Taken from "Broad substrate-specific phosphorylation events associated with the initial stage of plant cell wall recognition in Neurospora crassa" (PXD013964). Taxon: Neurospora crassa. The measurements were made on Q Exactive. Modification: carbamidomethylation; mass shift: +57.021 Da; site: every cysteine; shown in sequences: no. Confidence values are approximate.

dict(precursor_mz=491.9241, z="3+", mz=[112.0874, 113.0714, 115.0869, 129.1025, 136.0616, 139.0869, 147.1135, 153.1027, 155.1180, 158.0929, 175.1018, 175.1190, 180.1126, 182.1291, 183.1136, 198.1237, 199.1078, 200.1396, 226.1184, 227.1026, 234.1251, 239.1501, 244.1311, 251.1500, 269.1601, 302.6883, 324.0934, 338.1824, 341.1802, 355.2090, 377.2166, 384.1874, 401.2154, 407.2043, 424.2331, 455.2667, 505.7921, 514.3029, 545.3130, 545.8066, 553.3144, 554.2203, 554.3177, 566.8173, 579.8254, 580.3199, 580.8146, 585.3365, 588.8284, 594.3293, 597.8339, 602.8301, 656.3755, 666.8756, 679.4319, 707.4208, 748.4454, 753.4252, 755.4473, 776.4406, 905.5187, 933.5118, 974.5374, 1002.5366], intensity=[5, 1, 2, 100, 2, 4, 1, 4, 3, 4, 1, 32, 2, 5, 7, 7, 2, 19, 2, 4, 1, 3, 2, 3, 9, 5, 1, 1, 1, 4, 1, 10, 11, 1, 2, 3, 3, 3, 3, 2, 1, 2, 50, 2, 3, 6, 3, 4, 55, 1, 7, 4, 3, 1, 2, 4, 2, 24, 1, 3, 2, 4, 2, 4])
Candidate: AKS(ph)PTRPAALPER (99%)
Molecular formula: C60H105N20O21P; Share of listed intensity explained: 57%; Backbone bonds with an ion: 10 of 12; Observed mass: 1472.750 Da; Order not fixed by the main ion series: A1-K2, P11-E12
Annotated peaks:
y1+	175.1190
y3+	401.2154
y4+	514.3029
y5+	585.3365
y6+	656.3755
y7+	753.4252
y7++	377.2166
y8++	455.2667
y9++	505.7921
y10++	554.3177
b2+	200.1396
y1-NH3+	158.0929
y3-NH3+	384.1874
y10-H2O++	545.3130
y10-NH3++	545.8066
y11-H3PO4++	588.8284
b2-H2O+	182.1291
b2-NH3+	183.1136
b3-H3PO4+	269.1601
internal PT	199.1078
internal PE	227.1026
internal PTR	355.2090
internal PTRPAA	594.3293
Imm-R-NH3	112.0874